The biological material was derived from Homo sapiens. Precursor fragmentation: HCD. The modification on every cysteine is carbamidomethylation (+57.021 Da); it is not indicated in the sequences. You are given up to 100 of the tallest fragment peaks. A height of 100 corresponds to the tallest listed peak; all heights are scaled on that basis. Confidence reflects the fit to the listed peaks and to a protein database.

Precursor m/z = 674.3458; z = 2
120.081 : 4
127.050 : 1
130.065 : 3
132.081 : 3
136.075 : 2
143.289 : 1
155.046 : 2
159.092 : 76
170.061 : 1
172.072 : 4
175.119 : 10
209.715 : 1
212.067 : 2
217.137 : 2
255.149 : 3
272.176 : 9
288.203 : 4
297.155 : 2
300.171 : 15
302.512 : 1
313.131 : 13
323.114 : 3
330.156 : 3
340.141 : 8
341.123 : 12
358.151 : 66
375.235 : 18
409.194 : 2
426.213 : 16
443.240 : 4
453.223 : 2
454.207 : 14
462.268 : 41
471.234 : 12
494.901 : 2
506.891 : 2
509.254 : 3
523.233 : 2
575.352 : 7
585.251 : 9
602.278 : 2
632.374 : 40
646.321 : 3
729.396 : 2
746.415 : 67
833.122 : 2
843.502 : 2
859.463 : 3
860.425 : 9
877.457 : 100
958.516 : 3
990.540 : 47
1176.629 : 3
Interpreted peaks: 155.05 is b2-NH3, 159.09 is imm W, 172.07 is b2, 175.12 is y1, 272.18 is int. WL-CO, 288.20 is y2, 300.17 is int. WL, 330.16 is a3, 340.14 is b3-H2O, 341.12 is b3-NH3, 358.15 is b3, 375.24 is y3, 443.24 is a4, 453.22 is b4-H2O, 454.21 is b4-NH3, 462.27 is y4, 471.23 is b4, 575.35 is y5, 585.25 is b5-NH3, 602.28 is b5, 632.37 is y6, 729.40 is y7-NH3, 746.42 is y7, 860.43 is y8-NH3, 877.46 is y8, 990.54 is y9, 1176.63 is y10
Peptide call: GNWLMNGLSSLR (near certain)
Modified residues: none
Formula: C58H94N18O17S
Theoretical neutral mass: 1346.6765 Da
Explained intensity: 88%
Bonds covered: 10 of 11
Source protein: Rho GTPase-activating protein 22 (ARHGAP22, Q7Z5H3)
Protein's organism: Homo sapiens
Precursor neutral mass: 1346.677 Da
Order not fixed by the main ion series: G1-N2